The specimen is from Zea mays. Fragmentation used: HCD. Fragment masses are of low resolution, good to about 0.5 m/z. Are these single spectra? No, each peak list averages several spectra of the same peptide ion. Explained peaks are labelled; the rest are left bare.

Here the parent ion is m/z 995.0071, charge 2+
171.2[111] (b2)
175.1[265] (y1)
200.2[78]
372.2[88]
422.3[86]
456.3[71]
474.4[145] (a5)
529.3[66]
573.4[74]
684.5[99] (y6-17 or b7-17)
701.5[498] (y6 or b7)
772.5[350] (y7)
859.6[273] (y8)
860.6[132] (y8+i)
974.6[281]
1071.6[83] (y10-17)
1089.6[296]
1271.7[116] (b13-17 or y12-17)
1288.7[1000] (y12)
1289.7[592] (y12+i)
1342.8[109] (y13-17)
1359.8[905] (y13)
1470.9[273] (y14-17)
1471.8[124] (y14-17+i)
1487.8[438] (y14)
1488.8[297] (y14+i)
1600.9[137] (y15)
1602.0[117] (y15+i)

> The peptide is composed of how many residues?
It contains 19 residues.

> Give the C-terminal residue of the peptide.
Arginine (R)

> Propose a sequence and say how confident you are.
GISMLQASLDNSASPLQTR - 98%

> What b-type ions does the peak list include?
b2.

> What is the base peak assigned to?
Ion: y12. m/z: 1288.7. Corresponds to the last 12 residues (SLDNSASPLQTR), charge 1+.

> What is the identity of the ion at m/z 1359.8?
For m/z 1359.8, the assignment is y13: the last 13 residues (ASLDNSASPLQTR), charge 1+.